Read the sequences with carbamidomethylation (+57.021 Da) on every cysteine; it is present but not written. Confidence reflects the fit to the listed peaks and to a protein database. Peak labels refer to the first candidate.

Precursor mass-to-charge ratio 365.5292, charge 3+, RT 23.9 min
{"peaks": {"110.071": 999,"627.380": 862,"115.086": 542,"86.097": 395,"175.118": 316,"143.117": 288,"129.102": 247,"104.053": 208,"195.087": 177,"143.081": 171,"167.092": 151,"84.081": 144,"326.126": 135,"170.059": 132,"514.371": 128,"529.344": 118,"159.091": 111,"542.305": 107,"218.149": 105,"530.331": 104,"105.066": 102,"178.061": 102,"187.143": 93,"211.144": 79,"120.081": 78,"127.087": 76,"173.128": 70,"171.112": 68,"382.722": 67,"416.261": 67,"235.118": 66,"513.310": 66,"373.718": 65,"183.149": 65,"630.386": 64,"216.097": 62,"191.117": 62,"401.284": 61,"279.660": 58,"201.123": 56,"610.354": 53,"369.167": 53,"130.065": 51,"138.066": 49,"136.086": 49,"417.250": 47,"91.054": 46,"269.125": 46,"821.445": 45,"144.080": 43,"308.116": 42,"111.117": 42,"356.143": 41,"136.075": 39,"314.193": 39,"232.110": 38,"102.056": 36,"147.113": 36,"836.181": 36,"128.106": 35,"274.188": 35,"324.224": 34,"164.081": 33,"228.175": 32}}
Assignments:
| m/z | ion |
|---|---|
| 175.118 | y1 +R |
| 530.331 | y4 +LLE |
| 627.380 | y5 +P |
| 314.193 | y5++ |
| 382.722 | y6++ +H |
| 143.081 | b2 +AA |
| 610.354 | y5-NH3 |
| 373.718 | y6-H2O++ |
| 115.086 | a2 |
| 167.092 | int(GH-CO) |
| 183.149 | int(PL-CO) |
| 195.087 | int(GH) |
| 211.144 | int(PL) |
| 235.118 | int(HP) |
| 324.224 | int(PLL) |
| 326.126 | int(MGH) |
| 86.097 | imm(L/I) |
| 102.056 | imm(E) |
| 104.053 | imm(M) |
| 110.071 | imm(H) |
Best match: AAMGHPLLER
Posterior probability: 0.99
Runners-up: n/a
PTMs: none
Chemical formula: C47H79N15O13S
Precursor error: -4.1 ppm
Matched intensity: 58%
Bonds covered: 5 of 9
Protein match: Glycine--tRNA ligase alpha subunit (glyQ, A0A0K2GF60)
Position in protein: 283-292
Measured neutral mass: 1093.566 Da
Stretches of unproven order: M3-G4, L7-E9

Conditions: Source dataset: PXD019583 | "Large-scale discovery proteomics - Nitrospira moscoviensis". The sample derives from Nitrospira moscoviensis. Recorded for this sample: run type: fraction series; strain: M-1; genome: NZ_CP011801.1; material: cells; medium: NOB mineral salts medium with nitrite; setting: membrane bioreactor, steady state; extract: soluble protein fraction, high pH reversed-phase fractionated; fraction: high pH fraction 5. Digestion protease: trypsin. The peptides were measured on Q Exactive.